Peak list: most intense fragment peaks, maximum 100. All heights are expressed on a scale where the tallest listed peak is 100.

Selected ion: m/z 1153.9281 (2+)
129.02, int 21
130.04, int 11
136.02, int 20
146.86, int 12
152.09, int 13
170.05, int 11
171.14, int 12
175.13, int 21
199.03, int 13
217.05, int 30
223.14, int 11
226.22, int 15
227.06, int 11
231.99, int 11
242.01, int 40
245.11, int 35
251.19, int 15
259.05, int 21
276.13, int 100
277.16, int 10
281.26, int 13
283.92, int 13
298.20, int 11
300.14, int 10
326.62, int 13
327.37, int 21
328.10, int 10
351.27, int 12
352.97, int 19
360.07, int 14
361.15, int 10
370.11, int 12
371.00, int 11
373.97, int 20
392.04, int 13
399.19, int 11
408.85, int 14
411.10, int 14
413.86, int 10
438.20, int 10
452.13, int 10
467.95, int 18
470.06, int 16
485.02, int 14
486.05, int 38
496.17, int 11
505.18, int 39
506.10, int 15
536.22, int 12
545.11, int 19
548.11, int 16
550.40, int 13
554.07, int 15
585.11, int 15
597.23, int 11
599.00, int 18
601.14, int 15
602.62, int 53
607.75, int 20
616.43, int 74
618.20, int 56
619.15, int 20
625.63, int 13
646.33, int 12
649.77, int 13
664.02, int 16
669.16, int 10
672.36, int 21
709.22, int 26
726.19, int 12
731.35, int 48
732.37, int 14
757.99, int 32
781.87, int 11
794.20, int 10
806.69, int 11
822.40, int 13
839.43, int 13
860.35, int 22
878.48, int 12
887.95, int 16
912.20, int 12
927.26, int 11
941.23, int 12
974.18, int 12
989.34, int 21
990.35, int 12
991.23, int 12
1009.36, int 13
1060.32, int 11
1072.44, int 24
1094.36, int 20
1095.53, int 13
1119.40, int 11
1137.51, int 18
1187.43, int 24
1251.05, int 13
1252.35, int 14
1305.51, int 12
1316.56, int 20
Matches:
#1 DEGS(+79.97)DIDDEDM(+15.99)EELLNDTR [0.99]
PTMs: phosphorylation on S4 and oxidation on M11; Theoretical neutral mass: 2305.8417 Da; Error: -0.0 ppm; Bonds covered: 9 of 18; Observed mass: 2305.842 Da; Order not fixed by the main ion series: D1-E2, G3-D8, E9-M11, N16-D17
Peak labels:
  175.13 y1
  217.05 a2
  245.11 b2
  259.05 y2-NH3
  276.13 y2
  283.92 b3-H2O
  486.05 b5-H3PO4
  505.18 y4
  506.10 y4 M+1
  618.20 y5
  619.15 y5 M+1
  669.16 a6
  731.35 y6
  732.37 y6 M+1
  794.20 b7-H2O
  860.35 y7
  927.26 b8
  989.34 y8
  990.35 y8 M+1

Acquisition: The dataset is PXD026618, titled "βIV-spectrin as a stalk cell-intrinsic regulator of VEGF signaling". The sample was taken from Mus musculus. Sample details: material: endothelial cells; extract: phosphopeptide enrichment, TiO2. Mass spectrometer used: Orbitrap Fusion Lumos. Expect fragment mass errors of up to 0.5 m/z.